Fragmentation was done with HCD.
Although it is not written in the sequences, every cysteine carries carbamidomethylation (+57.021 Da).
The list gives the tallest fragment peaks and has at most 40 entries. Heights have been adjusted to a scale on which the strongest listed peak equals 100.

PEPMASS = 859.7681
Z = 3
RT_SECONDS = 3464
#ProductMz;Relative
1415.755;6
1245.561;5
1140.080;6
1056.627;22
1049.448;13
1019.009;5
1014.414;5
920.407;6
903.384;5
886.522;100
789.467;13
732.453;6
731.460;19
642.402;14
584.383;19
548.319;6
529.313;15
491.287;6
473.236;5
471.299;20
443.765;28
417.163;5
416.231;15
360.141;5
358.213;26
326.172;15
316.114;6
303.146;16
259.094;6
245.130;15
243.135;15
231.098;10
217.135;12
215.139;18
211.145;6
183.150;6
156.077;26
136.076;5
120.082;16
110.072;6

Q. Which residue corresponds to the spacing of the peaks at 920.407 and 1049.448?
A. The separation is 129.041, consistent with glutamate (E) at residue mass 129.043.

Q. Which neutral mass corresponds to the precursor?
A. Using (m/z − 1.00728) × 3, the mass is 2576.282 Da.

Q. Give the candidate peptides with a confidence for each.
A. EITFENGEELTEEGLPFLILFH - 99%

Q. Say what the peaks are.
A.
110.072  imm. H
120.082  imm. F
156.077  y1
183.150  internal-LP-CO
211.145  internal-LP
215.139  a2
217.135  internal-PF-CO
231.098  internal-TE
243.135  b2
245.130  internal-PF
259.094  internal-EE
303.146  y2
316.114  internal-GEE
326.172  b3-H2O
358.213  internal-LPF
360.141  internal-TEE
416.231  y3
417.163  internal-TEEG
443.765  y7^2
471.299  internal-LPFL
473.236  b4-H2O
529.313  y4
584.383  internal-PFLIL
642.402  y5
789.467  y6
886.522  y7
903.384  b8-NH3
920.407  b8
1049.448  b9
1056.627  y9
1245.561  b11-H2O
1415.755  y12

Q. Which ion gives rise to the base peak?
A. The signal at m/z 886.522 is annotated y7: the last 7 residues (PFLILFH), charge 1+.

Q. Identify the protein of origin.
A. Endoplasmic reticulum resident protein 44 (ERP44, Q9BS26), residues 247 to 268.